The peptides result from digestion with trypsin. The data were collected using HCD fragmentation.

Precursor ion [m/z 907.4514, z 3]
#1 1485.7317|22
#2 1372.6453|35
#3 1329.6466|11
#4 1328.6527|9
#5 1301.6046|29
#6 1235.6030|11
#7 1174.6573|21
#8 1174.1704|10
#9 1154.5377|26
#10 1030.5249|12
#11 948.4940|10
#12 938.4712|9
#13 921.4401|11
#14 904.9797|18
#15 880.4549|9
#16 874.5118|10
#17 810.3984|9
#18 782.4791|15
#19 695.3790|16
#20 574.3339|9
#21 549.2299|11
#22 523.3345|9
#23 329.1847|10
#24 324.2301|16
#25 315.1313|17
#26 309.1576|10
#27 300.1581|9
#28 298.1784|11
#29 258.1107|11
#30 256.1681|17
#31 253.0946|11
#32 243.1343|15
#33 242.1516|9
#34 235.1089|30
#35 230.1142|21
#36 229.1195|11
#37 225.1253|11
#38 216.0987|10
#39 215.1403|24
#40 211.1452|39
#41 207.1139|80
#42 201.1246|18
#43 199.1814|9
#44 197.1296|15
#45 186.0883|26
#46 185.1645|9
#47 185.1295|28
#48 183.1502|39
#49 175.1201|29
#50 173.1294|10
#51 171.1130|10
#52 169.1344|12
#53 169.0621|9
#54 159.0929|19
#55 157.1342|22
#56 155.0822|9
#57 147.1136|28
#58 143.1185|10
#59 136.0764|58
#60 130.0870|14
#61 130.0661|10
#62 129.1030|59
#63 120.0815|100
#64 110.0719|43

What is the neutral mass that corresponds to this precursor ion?
2719.332 Da, the result of (m/z minus 1.00728) times 3.

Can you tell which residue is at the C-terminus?
Residue: lysine (K).

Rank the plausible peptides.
{"SFGQEIYSPLLLAFSEQDGDKFTK": "99%"}

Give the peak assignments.
120.0815: imm F; 129.1030: y1-H2O; 130.0870: y1-NH3; 136.0764: imm Y; 147.1136: y1; 157.1342: int LA-CO; 183.1502: int PL-CO; 185.1295: int LA; 186.0883: int GQ; 207.1139: a2; 211.1452: int PL; 215.1403: int EI-CO; 225.1253: int EI-H2O; 230.1142: int QE-CO; 235.1089: b2; 243.1343: int EI; 258.1107: int QE; 298.1784: int SPL; 315.1313: int GQE; 324.2301: int PLL; 549.2299: b5; 695.3790: y6; 810.3984: y7; 904.9797: y16++; 921.4401: y8-NH3; 938.4712: y8; 948.4940: y17++; 1154.5377: y10; 1301.6046: y11; 1372.6453: y12; 1485.7317: y13

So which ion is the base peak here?
The ion imm F accounts for m/z 120.0815: the immonium ion of phenylalanine.

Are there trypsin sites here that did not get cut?
1, C-terminal to K21.

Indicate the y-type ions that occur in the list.
y1, y6, y7, y8, y10, y11, y12, y13, y16 and y17.